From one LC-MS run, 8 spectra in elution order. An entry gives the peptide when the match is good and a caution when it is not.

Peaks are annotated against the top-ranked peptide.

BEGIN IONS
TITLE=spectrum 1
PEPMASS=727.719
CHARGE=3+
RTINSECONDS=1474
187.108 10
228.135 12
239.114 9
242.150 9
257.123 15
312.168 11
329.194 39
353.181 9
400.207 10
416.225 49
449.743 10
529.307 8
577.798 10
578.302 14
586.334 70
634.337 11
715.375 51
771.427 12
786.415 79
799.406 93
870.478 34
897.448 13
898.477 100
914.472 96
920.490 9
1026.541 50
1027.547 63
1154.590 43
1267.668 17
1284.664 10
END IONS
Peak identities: no ion series assigned
Leading candidate: unassigned

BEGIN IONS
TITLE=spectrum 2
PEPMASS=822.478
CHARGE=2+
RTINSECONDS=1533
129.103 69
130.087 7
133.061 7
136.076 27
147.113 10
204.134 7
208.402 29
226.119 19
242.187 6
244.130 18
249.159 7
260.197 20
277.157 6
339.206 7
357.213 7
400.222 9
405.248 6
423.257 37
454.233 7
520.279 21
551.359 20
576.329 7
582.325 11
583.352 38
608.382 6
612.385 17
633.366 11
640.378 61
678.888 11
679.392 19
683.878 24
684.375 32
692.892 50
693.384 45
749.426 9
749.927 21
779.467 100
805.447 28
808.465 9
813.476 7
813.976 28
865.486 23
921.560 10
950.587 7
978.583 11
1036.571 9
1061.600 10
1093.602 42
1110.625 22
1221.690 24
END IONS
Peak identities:
y1 +K 147.11
y2 +L 260.20
y3 +Y 423.26
y4 +K 551.36
y8 1061.60
b5 583.35
b7 +PQ 808.47
b8 +I 921.56
b9 +D[Carbamidomethyl] 1093.60
b10 +K 1221.69
b11^2 +Y 692.89
b12^2 +L 749.43
y1-H2O 129.10
y1-NH3 130.09
y2-H2O 242.19
y3-H2O 405.25
y11-H2O^2 678.89
b11-H2O^2 683.88
b11-NH3^2 684.38
p-H2O^2 813.48
p-NH3^2 813.98
int IPQ 339.21
Y immonium 136.08
Leading candidate: RIEAIPQID[Carbamidomethyl]KYLK
Posterior probability: 0.30
Could also be: [Carbamidomethyl]-RIEAIPQIDKYLK - 0.10; RIE[Carbamidomethyl]AIPQIDKYLK - 0.05

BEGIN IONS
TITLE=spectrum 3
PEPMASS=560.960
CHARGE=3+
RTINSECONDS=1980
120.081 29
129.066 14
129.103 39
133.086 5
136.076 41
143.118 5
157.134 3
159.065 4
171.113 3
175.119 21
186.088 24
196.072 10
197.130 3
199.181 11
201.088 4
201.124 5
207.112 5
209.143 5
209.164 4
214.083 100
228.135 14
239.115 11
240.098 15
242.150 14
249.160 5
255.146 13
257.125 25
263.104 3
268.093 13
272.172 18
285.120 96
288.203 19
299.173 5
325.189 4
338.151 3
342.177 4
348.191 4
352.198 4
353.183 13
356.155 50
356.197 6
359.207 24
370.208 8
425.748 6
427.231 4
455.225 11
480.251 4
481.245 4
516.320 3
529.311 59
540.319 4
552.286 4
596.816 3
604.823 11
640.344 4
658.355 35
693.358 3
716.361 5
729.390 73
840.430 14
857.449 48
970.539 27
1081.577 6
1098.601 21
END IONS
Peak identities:
y1 +R 175.12
y2 +P 272.17
y3 +S 359.21
y5 +GL 529.31
y6 +E 658.36
y7 +A 729.39
y8 +Q 857.45
y9 +L 970.54
y10 +Q 1098.60
b2 +[Formyl]-GQ 214.08
b3 +A 285.12
b4 +A 356.16
b5 +V 455.23
y2-NH3 255.15
y3-NH3 342.18
y4-NH3^2 228.14
y6-H2O 640.34
y7-H2O^2 356.20
y8-NH3 840.43
y11-H2O^2 604.82
b2-H2O 196.07
b3-NH3 268.09
a2 186.09
a3 257.13
a5 427.23
int AV-CO 143.12
int AV 171.11
int AE 201.09
int LS 201.12
int QL 242.15
int AVQ 299.17
int QQL 370.21
Leading candidate: [Formyl]-GQAAVQQLQAEGLSPR
Posterior probability: 0.90
Could also be: none
Cleavages seen: 13 of 15

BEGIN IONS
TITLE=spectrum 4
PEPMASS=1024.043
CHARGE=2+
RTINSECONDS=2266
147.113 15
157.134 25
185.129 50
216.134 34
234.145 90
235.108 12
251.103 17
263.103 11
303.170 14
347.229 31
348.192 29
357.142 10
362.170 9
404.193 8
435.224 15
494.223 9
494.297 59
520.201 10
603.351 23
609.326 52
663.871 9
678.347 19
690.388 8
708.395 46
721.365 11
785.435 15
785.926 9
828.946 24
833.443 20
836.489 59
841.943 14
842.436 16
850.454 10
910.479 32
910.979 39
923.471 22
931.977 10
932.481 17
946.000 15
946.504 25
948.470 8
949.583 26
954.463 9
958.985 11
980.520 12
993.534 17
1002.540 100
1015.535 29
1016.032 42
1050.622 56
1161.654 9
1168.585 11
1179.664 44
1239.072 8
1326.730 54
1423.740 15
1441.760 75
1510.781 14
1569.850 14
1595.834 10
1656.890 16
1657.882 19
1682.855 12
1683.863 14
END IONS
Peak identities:
y1 +K 147.11
y2 +S 234.15
y3 +L 347.23
y4 +F 494.30
y5 +D 609.33
y6 +V 708.40
y7 +K 836.49
y9 +TL 1050.62
y10 +E 1179.66
y11 +F 1326.73
y11^2 663.87
y12 +D 1441.76
y14^2 +SK[Carbamyl] 850.45
y15^2 +Y 931.98
b2 +IA 185.13
b3 +Y 348.19
b4 +S 435.22
y2-H2O 216.13
y6-H2O 690.39
y10-H2O 1161.65
y12-H2O 1423.74
y13-NH3 1595.83
y14-NH3^2 841.94
y15-NH3^2 923.47
y16-NH3^2 958.99
b14-H2O 1682.86
a2 157.13
p-NH3^2 1015.54
int AY 235.11
int YS 251.10
int DF 263.10
int VDF 362.17
y15^2 M+1 932.48
p-NH3^2 M+1 1016.03
b14-H2O M+1 1683.86
Leading candidate: IAYSK[Carbamyl]DFETLKVDFLSK
Posterior probability: 0.80
Could also be: [Carbamyl]-IAYSKDFETLKVDFLSK - 0.10

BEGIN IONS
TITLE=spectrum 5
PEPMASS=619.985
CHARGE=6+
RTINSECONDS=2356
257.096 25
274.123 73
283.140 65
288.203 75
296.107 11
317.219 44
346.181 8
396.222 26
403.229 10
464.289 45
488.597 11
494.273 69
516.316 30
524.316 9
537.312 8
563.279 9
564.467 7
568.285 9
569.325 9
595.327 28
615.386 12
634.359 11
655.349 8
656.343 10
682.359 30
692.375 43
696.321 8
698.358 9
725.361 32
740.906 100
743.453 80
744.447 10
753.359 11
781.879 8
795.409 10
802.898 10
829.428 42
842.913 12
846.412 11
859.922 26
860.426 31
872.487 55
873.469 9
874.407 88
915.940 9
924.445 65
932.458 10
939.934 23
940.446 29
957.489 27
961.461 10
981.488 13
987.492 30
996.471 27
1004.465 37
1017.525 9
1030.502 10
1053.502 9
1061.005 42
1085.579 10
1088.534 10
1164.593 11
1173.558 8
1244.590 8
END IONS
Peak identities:
y3 +LGK 317.22
y4 +F 464.29
y5 +M 595.33
y6 +S 682.36
y7 +F 829.43
y8 +Q 957.49
y9 +K 1085.58
y12^2 +GQL 692.38
y13^2 +P 740.91
y13^3 494.27
b2 +LC[Carbamidomethyl] 274.12
b16^2 996.47
b17^2 +E 1061.01
y11-NH3^2 655.35
int PGQ 283.14
int LPGQ 396.22
Leading candidate: LC[Carbamidomethyl]YSSDHEKLKPQYLEELPGQLKQFSMFLGK as its M+1 isotope
Posterior probability: 0.90
Could also be: none
Cleavages seen: 12 of 30

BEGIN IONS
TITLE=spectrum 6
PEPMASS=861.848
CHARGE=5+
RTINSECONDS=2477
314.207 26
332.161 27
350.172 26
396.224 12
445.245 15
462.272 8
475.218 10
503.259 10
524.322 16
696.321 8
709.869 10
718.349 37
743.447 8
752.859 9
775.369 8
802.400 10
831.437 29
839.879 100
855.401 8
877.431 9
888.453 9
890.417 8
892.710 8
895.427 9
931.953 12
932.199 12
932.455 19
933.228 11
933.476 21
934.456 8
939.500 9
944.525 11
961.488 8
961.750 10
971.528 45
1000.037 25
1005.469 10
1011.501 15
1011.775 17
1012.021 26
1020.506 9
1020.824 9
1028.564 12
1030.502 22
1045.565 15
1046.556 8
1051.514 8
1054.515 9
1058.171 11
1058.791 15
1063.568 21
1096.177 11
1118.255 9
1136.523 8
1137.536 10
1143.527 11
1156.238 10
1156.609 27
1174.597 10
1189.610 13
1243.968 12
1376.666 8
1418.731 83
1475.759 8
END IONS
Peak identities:
y5 503.26
y7 +SQ 718.35
y8 +L 831.44
y9 +L 944.53
y10 +T 1045.57
y13 +PFE 1418.73
y13^2 709.87
y18^2 971.53
b9 1174.60
b15^2 895.43
y11-H2O 1156.61
int ISL 314.21
int LPGQ 396.22
int YVKA 462.27
int PFET 475.22
int PGQLK 524.32
Leading candidate: [Carbamyl]-YISLIYTNYEAGKDDYVKALPGQLKPFETLLSQNQGGK
Posterior probability: 0.25
Could also be: none

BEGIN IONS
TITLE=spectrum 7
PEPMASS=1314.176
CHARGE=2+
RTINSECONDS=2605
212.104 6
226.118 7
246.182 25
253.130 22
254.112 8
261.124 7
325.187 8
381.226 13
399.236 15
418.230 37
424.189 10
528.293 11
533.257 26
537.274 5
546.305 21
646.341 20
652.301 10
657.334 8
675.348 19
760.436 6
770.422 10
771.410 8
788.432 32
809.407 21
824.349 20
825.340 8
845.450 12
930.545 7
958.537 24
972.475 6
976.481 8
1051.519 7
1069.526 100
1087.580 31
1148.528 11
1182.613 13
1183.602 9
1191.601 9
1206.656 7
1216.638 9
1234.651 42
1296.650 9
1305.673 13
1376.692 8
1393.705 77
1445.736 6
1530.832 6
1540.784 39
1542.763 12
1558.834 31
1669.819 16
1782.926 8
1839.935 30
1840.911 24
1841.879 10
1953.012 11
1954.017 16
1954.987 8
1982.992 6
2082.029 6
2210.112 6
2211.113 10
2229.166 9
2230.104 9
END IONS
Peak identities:
y2 +VK 246.18
y4 +GD 418.23
y5 +D 533.26
y6 +I 646.34
y7 +Y 809.41
y8 +Y 972.48
y9 +P 1069.53
y10 +L 1182.61
y11 +N 1296.65
y12 +P 1393.71
y13 +F 1540.78
y14 +E 1669.82
y16 +GL 1839.94
y17 +L 1953.01
y18 +E 2082.03
b3 +[Formyl]-NKK 399.24
b4 +F 546.31
b5 +E 675.35
b6 +L 788.43
b7 +G 845.45
b8 +L 958.54
b9 +E 1087.58
b10 +F 1234.65
b12 +PN 1445.74
b13 +L 1558.83
b18 2210.11
b20^2 +GD 1191.60
y9-H2O 1051.52
y12-NH3 1376.69
y19-H2O 2211.11
b2-H2O 253.13
b2-NH3 254.11
b3-H2O 381.23
b4-H2O 528.29
b5-H2O 657.33
b6-H2O 770.42
b6-NH3 771.41
b10-H2O 1216.64
a6 760.44
a8 930.55
a10 1206.66
a13 1530.83
p-NH3^2 1305.67
int PN 212.10
int PY 261.12
int PNL 325.19
int PYY 424.19
int LPYY 537.27
int PYYID 652.30
y17 M+1 1954.02
Leading candidate: [Formyl]-NKKFELGLEFPNLPYYIDGDVK
Posterior probability: 0.70
Could also be: NK[Formyl]KFELGLEFPNLPYYIDGDVK - 0.10; NKK[Formyl]FELGLEFPNLPYYIDGDVK - 0.10

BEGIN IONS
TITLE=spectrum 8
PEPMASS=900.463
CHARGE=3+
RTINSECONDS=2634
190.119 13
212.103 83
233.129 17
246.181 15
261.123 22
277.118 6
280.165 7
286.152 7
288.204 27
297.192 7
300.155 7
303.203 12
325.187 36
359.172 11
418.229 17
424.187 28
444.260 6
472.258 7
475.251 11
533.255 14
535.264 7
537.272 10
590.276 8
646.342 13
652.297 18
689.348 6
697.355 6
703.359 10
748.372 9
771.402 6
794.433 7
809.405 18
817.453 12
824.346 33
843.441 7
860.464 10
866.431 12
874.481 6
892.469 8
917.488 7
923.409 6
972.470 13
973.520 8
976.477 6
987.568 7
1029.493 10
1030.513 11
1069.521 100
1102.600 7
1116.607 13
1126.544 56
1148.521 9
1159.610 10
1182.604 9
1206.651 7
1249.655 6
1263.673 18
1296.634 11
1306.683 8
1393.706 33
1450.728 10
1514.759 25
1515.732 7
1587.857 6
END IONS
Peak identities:
y2 +VK 246.18
y4 +GD 418.23
y5 +D 533.26
y6 +I 646.34
y7 +Y 809.41
y8 +Y 972.47
y9 +P 1069.52
y9^2 535.26
y10 +L 1182.60
y11 +N 1296.63
y12 +P 1393.71
y12^2 697.36
b9 1159.61
b10 +F 1306.68
int ELG 300.16
int PNL 325.19
int FPN 359.17
int PYY 424.19
int FPNL 472.26
int LPYY 537.27
int PYYID 652.30
int PNLPYY 748.37
Leading candidate: NK[Succinyl]KFELGLEFPNLPYYIDGDVK
Posterior probability: 0.50
Could also be: NKK[Succinyl]FELGLEFPNLPYYIDGDVK - 0.40

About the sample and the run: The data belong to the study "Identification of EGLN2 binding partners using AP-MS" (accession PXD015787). Sample organism: Homo sapiens. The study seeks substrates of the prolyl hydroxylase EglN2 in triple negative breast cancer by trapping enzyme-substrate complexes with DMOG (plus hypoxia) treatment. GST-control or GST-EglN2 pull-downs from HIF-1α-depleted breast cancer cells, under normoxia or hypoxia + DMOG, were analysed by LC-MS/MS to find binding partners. The sample: material: cell lysate GST pull-down; extract: GST affinity purification, tryptic peptides. The protease used was trypsin. The instrument was Q Exactive, and the fragmentation method was HCD.